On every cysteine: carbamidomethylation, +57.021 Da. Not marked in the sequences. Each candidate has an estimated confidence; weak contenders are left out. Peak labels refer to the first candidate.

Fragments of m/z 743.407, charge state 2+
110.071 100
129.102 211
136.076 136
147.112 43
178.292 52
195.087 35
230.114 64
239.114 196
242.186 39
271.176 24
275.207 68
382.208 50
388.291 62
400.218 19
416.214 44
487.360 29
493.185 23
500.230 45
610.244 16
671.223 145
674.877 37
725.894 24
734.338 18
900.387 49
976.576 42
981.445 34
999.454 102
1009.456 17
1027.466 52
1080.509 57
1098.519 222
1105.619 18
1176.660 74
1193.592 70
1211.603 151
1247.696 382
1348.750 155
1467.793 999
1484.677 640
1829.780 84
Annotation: y1 +K (147.112), y2 +K (275.207), y3 +L (388.291), y4 +V (487.360), y8 (976.576), y9 +E (1105.619), y10 +A (1176.660), y11 +A (1247.696), y12 +T (1348.750), y12^2 (674.877), b2 +HT (239.114), b8 (900.387), b9 +V (999.454), b9^2 (500.230), b10 +V (1098.519), b11 +L (1211.603), y1-H2O (129.102), b9-H2O (981.445), b10-H2O (1080.509), b11-H2O (1193.592), int. LK (242.186), Imm-H (110.071)
ID: HTAAENEFVVLKK (confidence 0.99)
Mods: none | Formula: C67H108N18O20 | Calculated mass: 1484.7987 Da | Residues whose order the peaks leave open: N6-F8

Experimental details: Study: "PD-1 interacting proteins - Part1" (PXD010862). Sample organism: Mus musculus. Sample conditions: material: CD4+ effector T cells; extract: Strep-Tactin affinity purification of PD-1 complexes. The digesting enzyme was trypsin. MS instrument: Orbitrap Fusion Lumos. The software merged each recognised isotope cluster into one peak at charge 1.